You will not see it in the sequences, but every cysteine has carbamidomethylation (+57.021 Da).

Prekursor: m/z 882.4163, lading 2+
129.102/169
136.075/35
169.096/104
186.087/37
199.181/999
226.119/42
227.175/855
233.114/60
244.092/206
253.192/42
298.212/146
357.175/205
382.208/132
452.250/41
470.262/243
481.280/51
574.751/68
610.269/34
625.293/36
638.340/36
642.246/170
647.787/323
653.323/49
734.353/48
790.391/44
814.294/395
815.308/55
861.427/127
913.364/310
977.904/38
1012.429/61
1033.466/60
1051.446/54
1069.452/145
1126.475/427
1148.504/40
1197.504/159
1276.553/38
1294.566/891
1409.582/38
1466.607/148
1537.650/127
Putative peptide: LLAGDPAGGVVGDHAGDDAG (almost certain, 99%)
PTMs: none; Formula: C73H114N22O29; Mass error: +3.3 ppm; Neutral mass: 1762.818 Da
Fragment ions:
- y7, 642.246
- y9, 814.294
- y10, 913.364
- y11, 1012.429
- y12, 1069.452
- y13, 1126.475
- y14, 1197.504
- y15, 1294.566
- y15^2, 647.787
- y16, 1409.582
- y17, 1466.607
- y18, 1537.650
- b2, 227.175
- b3, 298.212
- b5, 470.262
- y3-H2O, 244.092
- y12-H2O, 1051.446
- y15-H2O, 1276.553
- b5-H2O, 452.250
- a2, 199.181
- int(PA), 169.096
- int(AGG), 186.087
- int(PAG), 226.119
- int(LAGD), 357.175
- int(PAGGV), 382.208
- int(PAGGVV), 481.280

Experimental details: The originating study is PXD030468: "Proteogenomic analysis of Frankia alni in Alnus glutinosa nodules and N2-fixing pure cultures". Source species: Frankia alni. enzyme=trypsin. Mass spectrometer: Q Exactive HF.